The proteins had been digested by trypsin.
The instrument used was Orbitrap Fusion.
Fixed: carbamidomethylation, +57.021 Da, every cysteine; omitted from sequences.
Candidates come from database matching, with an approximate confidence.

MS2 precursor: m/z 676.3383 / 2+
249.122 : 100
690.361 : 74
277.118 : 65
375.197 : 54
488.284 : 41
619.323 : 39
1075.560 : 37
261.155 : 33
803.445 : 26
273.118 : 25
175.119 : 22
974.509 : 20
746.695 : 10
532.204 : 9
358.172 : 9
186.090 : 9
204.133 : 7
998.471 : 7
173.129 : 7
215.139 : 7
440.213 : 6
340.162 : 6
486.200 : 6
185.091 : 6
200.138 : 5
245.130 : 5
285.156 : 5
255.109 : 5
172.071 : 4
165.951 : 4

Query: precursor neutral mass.
1350.662 Da; that is (m/z − 1.00728) times 2.

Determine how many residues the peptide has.
Peptide length = 13 residues.

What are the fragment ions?
m/z 204.133: y2 +GK
m/z 261.155: y3 +G
m/z 375.197: y4 +N
m/z 488.284: y5 +I
m/z 619.323: y6 +M
m/z 690.361: y7 +A
m/z 803.445: y8 +L
m/z 974.509: y10 +GN
m/z 1075.560: y11 +T
m/z 277.118: b2 +FE
m/z 358.172: y4-NH3
m/z 532.204: b5-NH3
m/z 249.122: a2
m/z 172.071: internal GN
m/z 245.130: internal MI
m/z 255.109: internal TGN-H2O
m/z 273.118: internal TGN
m/z 285.156: internal GNL

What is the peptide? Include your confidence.
FETGNLAMINGGK
Confidence: 99%

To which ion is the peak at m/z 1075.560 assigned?
Ion: y11. m/z: 1075.560. Corresponds to the last 11 residues (TGNLAMINGGK), charge 1+.